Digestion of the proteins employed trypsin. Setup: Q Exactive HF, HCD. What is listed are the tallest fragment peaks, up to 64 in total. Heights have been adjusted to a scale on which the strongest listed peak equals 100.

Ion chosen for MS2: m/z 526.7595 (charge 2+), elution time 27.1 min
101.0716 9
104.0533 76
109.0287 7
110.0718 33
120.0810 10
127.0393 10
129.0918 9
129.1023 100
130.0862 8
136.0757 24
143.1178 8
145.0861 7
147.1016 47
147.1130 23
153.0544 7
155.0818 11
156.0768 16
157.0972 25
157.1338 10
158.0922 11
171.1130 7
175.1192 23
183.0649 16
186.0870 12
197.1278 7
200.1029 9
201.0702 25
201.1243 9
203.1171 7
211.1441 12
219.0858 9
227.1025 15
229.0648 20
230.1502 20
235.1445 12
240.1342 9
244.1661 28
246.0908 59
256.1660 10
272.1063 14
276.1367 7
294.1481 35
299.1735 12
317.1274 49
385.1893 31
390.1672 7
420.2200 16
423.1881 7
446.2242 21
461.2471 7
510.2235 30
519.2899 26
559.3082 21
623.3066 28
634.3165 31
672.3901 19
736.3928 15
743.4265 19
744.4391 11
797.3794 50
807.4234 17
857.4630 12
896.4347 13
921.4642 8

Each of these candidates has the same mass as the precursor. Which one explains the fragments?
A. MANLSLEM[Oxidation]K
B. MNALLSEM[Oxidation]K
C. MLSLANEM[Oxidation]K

Answer: B, MNALLSEM[Oxidation]K.

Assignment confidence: confident, 99%
Interpreted peaks: 147.11 y1 +K | 294.15 y2 +M[Oxidation] | 423.19 y3 +E | 510.22 y4 +S | 623.31 y5 +L | 736.39 y6 +L | 807.42 y7 +A | 921.46 y8 +N | 246.09 b2 +MN | 317.13 b3 +A | 129.10 y1-H2O | 130.09 y1-NH3 | 230.15 y2-CH4SO | 276.14 y2-H2O | 446.22 y4-CH4SO | 559.31 y5-CH4SO | 672.39 y6-CH4SO | 743.43 y7-CH4SO | 229.06 b2-NH3 | 299.17 int NAL | 104.05 imm. M